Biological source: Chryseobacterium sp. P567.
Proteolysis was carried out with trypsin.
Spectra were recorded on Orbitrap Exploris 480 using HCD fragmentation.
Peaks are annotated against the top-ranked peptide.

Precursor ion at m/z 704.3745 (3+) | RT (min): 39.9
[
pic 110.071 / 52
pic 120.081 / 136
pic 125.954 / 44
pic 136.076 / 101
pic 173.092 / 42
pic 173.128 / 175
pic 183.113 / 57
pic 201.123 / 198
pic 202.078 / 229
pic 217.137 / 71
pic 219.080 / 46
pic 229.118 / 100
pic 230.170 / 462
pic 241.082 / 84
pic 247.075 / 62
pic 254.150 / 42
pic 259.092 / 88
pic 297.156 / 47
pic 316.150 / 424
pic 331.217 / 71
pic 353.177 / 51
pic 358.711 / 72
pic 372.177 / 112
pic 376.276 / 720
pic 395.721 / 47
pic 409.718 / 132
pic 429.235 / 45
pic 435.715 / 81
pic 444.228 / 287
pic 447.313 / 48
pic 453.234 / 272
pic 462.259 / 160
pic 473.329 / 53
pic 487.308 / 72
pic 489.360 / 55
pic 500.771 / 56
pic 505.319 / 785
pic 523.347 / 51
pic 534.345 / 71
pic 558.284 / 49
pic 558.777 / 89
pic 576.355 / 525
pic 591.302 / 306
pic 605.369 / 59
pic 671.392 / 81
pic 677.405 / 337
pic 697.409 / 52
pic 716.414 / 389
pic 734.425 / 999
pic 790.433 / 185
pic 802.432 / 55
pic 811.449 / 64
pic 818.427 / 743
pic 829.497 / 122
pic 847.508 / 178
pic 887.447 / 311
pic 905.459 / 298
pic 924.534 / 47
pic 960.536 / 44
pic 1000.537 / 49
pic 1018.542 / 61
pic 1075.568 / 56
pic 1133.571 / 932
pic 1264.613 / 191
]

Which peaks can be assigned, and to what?
376.276 y(1) +K(tmt); 505.319 y(2) +E; 576.355 y(3) +A; 677.405 y(4) +T; 734.425 y(5) +G; 847.508 y(6) +L; 331.217 b(1) +(tmt)-T; 462.259 b(2) +M; 591.302 b(3) +E; 818.427 b(5) +NI; 905.459 b(6) +S; 1018.542 b(7) +L; 1133.571 b(8) +D; 1264.613 b(9) +M; 487.308 y(2)-H2O; 716.414 y(5)-H2O; 358.711 y(5)-H2O++; 829.497 y(6)-H2O; 960.536 y(7)-H2O; 1075.568 y(8)-H2O; 887.447 b(6)-H2O; 1000.537 b(7)-H2O; 790.433 a(5); 173.092 int. TA; 173.128 int. IS-CO; 183.113 int. IS-H2O; 201.123 int. IS; 219.080 int. DM-CO; 229.118 int. LD; 247.075 int. DM; 316.150 int. SLD; 429.235 int. ISLD; 230.170 cleaved tag

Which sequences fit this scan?
(tmt)-TMENISLDMLGTAEK(tmt) (99%)

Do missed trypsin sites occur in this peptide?
None present.

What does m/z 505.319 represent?
For m/z 505.319, the assignment is y(2): the last 2 residues (EK), charge 1+.

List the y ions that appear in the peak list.
y1, y2, y3, y4, y5 and y6.